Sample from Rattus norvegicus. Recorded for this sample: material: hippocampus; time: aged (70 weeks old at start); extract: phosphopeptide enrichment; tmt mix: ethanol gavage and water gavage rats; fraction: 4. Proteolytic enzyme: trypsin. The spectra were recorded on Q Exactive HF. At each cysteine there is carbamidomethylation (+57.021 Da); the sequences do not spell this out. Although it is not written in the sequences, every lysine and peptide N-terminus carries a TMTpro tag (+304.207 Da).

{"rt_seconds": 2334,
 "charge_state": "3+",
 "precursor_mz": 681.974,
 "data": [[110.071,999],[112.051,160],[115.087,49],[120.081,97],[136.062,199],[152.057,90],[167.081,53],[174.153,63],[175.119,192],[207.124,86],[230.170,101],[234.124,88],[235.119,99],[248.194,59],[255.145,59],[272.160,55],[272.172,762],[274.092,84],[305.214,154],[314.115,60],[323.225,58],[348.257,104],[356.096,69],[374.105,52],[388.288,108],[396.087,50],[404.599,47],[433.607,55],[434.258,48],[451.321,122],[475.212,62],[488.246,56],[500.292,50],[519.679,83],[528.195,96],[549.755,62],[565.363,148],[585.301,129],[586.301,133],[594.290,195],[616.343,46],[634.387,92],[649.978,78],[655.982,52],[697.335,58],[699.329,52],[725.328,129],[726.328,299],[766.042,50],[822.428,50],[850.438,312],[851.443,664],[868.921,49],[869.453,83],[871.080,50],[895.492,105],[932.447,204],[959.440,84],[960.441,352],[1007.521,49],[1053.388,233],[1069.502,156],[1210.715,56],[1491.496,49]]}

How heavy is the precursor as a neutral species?
That works out to 2042.900 Da: (m/z − 1.00728) × 3.

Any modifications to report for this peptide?
Yes, the peptide bears phosphorylation on S9.

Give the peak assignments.
y1 at 175.119, y2 at 272.172, y4 at 488.246, y5 at 585.301, b1 at 434.258, b2 at 594.290, b3 at 725.328, b5 at 959.440, y2-NH3 at 255.145, y8-H3PO4 at 850.438, a3 at 697.335, H immonium at 110.071, intact tag at 305.214

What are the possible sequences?
1. ECMPHHPVS[Phospho]PSEPR - 99%